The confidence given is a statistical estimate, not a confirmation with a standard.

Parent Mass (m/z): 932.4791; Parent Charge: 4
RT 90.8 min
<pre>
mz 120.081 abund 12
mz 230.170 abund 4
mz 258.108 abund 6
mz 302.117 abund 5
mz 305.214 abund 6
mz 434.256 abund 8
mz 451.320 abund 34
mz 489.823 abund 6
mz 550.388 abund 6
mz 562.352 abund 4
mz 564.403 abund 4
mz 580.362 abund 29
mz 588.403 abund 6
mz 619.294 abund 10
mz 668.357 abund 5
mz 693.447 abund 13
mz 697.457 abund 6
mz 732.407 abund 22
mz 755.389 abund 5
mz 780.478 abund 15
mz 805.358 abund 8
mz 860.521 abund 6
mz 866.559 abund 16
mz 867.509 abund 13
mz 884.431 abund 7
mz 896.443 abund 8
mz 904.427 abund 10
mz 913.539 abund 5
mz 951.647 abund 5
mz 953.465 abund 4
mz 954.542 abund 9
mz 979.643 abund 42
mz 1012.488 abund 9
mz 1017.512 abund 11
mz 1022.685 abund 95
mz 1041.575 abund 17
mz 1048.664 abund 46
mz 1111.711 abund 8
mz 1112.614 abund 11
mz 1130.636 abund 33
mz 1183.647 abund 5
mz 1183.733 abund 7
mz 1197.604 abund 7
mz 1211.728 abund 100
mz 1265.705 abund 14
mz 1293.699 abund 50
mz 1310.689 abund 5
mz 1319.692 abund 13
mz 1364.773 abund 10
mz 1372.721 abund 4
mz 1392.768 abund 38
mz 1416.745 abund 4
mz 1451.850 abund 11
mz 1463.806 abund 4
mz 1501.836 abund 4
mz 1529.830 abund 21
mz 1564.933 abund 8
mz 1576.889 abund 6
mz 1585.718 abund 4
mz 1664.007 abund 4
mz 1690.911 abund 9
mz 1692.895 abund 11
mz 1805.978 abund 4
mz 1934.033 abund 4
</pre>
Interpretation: (+304.21)-EK(+304.21)LC(+47.98)YVALDFEQEM(+15.99)ATAASSSSLEK(+304.21) [probable]
Monoisotopic mass: 3725.8837 Da | Precursor error: +1.0 ppm | Matched intensity: 46%
Ion assignments:
b5 1293.699
b3 979.643
b6 1392.768
y1 451.320
b4 1130.636
y2 580.362
b7^2 732.407
y7 1041.575
b2 866.559
y4 780.478
a5 1265.705
y5 867.509
y3 693.447
immonium F 120.081
y8 1112.614
a6 1364.773
y6 954.542
b1 434.256
int EQ 258.108
b8 1576.889
cleaved tag 305.214
a3 951.647
y9 1183.647
y2-H2O 562.352
b7 1463.806

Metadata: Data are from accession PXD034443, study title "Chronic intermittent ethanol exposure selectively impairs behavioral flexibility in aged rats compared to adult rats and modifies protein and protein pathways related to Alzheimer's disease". The biological source of the sample is Rattus norvegicus. Experimental condition: material: hippocampus; time: young adult (8 weeks old at start); tmt mix: ethanol gavage and water gavage rats; fraction: 21. Proteins were subjected to digestion with trypsin. Instrument of acquisition: Q Exactive HF.